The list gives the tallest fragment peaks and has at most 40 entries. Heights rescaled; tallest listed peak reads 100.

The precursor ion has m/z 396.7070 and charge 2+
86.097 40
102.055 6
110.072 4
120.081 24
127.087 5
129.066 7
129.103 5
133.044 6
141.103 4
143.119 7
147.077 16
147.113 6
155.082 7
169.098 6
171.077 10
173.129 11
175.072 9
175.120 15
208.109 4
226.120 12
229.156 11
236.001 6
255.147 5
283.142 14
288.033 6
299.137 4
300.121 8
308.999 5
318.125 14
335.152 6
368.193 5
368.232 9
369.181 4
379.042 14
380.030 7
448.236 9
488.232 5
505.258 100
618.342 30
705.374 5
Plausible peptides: {"SSIGLC[Carbamidomethyl]R": 0.99}
Chemical formula: C31H57N11O11S | Calculated monoisotopic mass: 791.3960 Da | Mass error: +4.4 ppm | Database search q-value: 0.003 | Taxon: Homo sapiens | Precursor neutral mass: 791.399 Da
Explained peaks: imm. L/I 86.097, imm. C(cam) 133.044, a2 147.077, b2 175.072, y1 175.120, y2-NH3 318.125, y2 335.152, y3 448.236, y4-NH3 488.232, y4 505.258, y5 618.342, y6 705.374

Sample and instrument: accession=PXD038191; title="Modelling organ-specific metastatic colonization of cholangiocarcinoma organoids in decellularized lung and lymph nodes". The sample was sourced from Homo sapiens. The sample: material: decellularized lung tissue. Cleaved with trypsin. The instrument in this experiment was Orbitrap Fusion Lumos; ions were fragmented by HCD.